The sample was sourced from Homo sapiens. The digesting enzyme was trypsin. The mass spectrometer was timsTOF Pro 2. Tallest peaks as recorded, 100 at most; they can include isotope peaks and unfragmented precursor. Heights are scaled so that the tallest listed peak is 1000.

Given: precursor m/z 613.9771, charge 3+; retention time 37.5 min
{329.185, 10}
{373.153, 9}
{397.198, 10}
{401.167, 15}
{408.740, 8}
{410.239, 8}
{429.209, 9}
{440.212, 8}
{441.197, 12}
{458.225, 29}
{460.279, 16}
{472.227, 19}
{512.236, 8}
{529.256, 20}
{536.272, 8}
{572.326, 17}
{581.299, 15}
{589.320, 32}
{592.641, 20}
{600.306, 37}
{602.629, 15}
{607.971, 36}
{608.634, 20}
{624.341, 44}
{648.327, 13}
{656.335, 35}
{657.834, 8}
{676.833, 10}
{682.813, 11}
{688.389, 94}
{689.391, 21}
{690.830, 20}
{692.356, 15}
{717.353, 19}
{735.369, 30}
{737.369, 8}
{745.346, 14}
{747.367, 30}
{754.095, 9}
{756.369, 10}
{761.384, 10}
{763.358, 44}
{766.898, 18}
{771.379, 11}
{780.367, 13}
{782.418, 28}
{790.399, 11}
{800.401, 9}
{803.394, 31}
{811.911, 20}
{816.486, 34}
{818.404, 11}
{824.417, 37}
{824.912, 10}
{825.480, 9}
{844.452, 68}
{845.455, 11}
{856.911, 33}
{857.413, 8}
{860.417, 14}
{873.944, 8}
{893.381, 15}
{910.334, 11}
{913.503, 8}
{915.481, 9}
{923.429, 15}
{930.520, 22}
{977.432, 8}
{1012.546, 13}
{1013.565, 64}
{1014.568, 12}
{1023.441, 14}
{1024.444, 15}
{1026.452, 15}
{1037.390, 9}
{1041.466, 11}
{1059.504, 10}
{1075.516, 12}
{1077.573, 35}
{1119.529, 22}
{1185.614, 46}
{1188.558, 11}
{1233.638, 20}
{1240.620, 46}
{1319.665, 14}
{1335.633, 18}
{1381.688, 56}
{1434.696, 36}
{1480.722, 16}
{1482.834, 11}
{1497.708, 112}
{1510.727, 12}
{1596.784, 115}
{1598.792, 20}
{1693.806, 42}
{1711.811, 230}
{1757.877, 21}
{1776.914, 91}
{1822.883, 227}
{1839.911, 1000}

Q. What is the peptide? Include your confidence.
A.
1. KDVDAAYM(ox)NKVELEAK, 99%

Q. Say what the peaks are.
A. y4 = 460.279, y5 = 589.320, y6 = 688.389, y7 = 816.486, y7(2+) = 408.740, y8 = 930.520, y9 = 1077.573, y10 = 1240.620, y11(2+) = 656.335, y13 = 1497.708, y14 = 1596.784, y15 = 1711.811, b4 = 458.225, b5 = 529.256, b6 = 600.306, b7 = 763.358, b9 = 1024.444, b12(2+) = 690.830, b13(2+) = 747.367, b15 = 1693.806, y3-H2O = 329.185, y8-NH3 = 913.503, y9-CH4SO = 1013.565, y13-NH3 = 1480.722, y14-NH3(2+) = 790.399, b4-H2O = 440.212, b4-NH3 = 441.197, b5-NH3 = 512.236, b7-H2O = 745.346, b8-NH3 = 893.381, a7 = 735.369, precursor-CH4SO(3+) = 592.641, precursor-H2O(3+) = 607.971, precursor = 1839.911, internal DVDA = 401.167, y6 isotope = 689.391, y9-CH4SO isotope = 1014.568